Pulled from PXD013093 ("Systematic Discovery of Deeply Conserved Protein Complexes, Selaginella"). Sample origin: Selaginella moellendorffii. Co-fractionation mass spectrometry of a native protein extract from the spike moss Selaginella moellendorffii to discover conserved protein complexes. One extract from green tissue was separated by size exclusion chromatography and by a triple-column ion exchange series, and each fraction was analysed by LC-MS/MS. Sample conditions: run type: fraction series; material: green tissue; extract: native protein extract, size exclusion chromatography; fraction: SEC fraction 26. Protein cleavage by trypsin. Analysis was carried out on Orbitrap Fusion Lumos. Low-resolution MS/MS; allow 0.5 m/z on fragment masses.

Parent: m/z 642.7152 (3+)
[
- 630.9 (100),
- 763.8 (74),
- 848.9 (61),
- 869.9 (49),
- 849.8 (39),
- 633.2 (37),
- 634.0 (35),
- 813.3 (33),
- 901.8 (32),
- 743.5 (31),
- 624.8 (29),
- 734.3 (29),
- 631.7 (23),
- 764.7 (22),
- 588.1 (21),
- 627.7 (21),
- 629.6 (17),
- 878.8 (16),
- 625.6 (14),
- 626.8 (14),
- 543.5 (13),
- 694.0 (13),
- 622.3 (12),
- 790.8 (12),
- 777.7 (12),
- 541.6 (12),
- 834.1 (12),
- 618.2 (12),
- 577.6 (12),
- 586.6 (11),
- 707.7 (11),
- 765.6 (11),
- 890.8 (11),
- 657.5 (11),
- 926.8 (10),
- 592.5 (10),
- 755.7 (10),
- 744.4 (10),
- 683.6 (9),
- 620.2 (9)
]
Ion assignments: 543.5 (y5), 901.8 (y9), 586.6 (y13^2), 878.8 (y19^2), 541.6 (b6), 755.7 (b8), 592.5 (b14^2), 777.7 (b18^2), 834.1 (b19^2), 890.8 (b20^2)
Candidate: GIGTLVDVGGGVGTSLAVILK
Certainty: good, 90%
Mods: none
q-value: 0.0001
Protein: Caffeic acid O-methyltransferase (COMT1-1, D8SXX4)
Protein positions: 190-210
Measured neutral mass: 1925.124 Da
Residues whose order the peaks leave open: G1-I2, G3-V6, D7-V8, G9-V12, G13-T14, S15-L16, A17-V18